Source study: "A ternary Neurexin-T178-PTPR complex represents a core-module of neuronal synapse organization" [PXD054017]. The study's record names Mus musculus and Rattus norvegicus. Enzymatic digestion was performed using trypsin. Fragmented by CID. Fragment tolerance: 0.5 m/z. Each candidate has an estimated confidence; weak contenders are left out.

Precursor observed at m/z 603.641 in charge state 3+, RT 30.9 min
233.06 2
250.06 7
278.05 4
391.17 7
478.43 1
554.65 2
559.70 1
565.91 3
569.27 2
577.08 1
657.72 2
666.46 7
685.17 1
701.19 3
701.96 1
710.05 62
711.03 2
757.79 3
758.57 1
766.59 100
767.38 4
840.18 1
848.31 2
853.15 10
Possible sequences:
1. NYISNSAQSNGAVVKEK | good, 90%
Formula: C76H125N23O28; Monoisotopic mass: 1807.9064 Da; Intensity explained: 82%; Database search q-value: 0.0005; Measured neutral mass: 1807.901 Da
Annotated peaks: 666.46: y13^2, 710.05: y14^2, 766.59: y15^2, 278.05: b2, 391.17: b3, 250.06: a2